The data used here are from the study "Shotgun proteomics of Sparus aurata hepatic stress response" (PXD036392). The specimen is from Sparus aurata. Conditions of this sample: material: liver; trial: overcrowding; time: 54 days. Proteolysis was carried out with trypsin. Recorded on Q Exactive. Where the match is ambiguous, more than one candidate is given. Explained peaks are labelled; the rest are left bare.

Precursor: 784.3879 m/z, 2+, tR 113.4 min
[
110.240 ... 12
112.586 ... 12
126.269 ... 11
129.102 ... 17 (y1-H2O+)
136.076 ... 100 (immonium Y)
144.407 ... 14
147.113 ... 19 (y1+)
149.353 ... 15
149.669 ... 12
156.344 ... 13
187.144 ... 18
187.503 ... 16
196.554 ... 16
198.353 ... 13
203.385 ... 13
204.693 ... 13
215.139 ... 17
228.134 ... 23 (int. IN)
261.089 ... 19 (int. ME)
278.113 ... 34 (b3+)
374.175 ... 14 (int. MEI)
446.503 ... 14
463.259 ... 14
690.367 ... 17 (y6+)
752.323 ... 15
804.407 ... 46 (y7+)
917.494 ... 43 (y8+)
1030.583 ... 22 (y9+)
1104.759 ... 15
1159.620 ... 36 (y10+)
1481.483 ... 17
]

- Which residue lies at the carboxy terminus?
  Lysine, K.

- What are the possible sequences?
  GGYMEIINLDSEVK (prob. 0.99)